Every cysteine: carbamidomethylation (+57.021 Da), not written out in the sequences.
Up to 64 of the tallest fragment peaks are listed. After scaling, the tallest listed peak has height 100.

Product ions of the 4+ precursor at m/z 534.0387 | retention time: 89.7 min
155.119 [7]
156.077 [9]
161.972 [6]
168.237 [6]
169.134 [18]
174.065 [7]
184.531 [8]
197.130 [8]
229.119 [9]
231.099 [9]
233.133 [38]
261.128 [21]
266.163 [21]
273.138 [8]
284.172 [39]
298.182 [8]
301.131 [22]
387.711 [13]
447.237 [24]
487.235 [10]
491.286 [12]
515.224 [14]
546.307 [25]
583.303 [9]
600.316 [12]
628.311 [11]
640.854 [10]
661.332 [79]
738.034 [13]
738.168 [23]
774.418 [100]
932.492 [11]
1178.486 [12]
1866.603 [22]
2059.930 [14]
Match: M(+15.99)LTELEKALNSIIDVYHK
Reliability: strong, 90%
PTMs: oxidation on M1 | Share of listed intensity explained: 67% | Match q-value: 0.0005 | Measured neutral mass: 2132.126 Da | Residues the ladder does not order: M1-L2, T3-A8, L9-I12, H17-K18
Peak assignments:
284.172	y2
447.237	y3
546.307	y4
661.332	y5
774.418	y6
387.711	y6^2+
261.128	b2
932.492	b8
266.163	y2-H2O
197.130	b2-CH4SO
233.133	a2
229.119	internal ID
231.099	internal TE
273.138	internal YH-CO
301.131	internal YH
515.224	internal DVYH

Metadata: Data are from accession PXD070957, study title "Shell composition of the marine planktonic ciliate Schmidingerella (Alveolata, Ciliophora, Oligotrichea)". Sample conditions: organism: Schmidingerella; strain: SPMC 176; material: shells; medium: artificial seawater with f/2 medium, fed Heterocapsa triquetra and Isochrysis galbana; extract: proteinase K then trypsin digest. Proteins were subjected to digestion with trypsin. MS/MS on Q Exactive, fragmentation by HCD.